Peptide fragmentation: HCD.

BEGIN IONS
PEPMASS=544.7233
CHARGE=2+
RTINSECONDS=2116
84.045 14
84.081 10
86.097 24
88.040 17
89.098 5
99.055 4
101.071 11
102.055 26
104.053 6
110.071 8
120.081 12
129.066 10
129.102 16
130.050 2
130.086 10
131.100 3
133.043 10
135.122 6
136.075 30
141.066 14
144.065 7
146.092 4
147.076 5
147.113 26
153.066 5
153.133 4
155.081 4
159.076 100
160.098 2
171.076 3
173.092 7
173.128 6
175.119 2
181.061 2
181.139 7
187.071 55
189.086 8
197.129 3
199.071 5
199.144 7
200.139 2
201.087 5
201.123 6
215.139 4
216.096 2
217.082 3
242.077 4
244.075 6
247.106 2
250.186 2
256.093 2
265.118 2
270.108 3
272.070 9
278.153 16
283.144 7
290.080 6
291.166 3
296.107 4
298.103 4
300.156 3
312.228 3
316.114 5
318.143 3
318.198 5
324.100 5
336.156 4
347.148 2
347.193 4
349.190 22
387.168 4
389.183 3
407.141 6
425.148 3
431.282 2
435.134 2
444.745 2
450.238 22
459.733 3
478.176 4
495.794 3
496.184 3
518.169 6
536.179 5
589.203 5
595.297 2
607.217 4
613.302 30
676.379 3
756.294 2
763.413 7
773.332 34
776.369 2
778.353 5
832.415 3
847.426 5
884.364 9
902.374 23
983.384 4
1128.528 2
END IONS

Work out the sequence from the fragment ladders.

The neutral mass of the precursor (m/z 544.7233, 2+) is 1087.432 Da.

Start at 19.018 (water plus a proton) and follow the y series from the C-terminus:
y1 147.113: +128.095 = K
y2 278.153: +131.040 = M
y3 349.190: +71.037 = A
y4 450.238: +101.048 = T
y5 613.302: +163.064 = Y
y6 773.332: +160.030 = C(+57.02)
y7 902.374: +129.042 = E
Last y ion to MH+: 186.07 = maybe W, or A + D, or E + G; order not shown

b-ion series, N-terminus onward, starting at 1.007 (a proton):
b(n) 187.071: +186.064 = maybe W, or A + D, or E + G; order not shown
b(n) 316.114: +129.043 = E

That gives [gap 186.064]EC[+57.0215]YTAMK; these steps do not settle the rest.

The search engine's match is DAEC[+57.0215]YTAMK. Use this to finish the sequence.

186.064 = DA (calculated 186.064)
Whole peptide: calculated 1087.431 Da, measured 1087.432.

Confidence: confident, 99%
Peak identities:
159.076	a2
187.071	b2
773.332	y6
136.075	immonium Y
613.302	y5
147.113	y1
102.055	immonium E
902.374	y7
349.190	y3
450.238	y4
88.040	a1
278.153	y2
129.102	y1-H2O
84.045	immonium E-H2O
130.086	y1-NH3
84.081	immonium K-NH3
133.043	immonium C(cam)
884.364	y7-H2O
272.070	EC[+57.0215]-H2O internal
173.092	TA internal
407.141	C[+57.0215]YT-H2O internal
104.053	immonium M
290.080	EC[+57.0215] internal
316.114	b3
201.087	AE internal
324.100	C[+57.0215]Y internal
296.107	C[+57.0215]Y-CO internal
155.081	TA-H2O internal
387.168	y6²⁺
298.103	b3-H2O
336.156	YTA internal
318.143	YTA-H2O internal
496.184	C[+57.0215]YTA internal
425.148	C[+57.0215]YT internal
247.106	YT-H2O internal
265.118	YT internal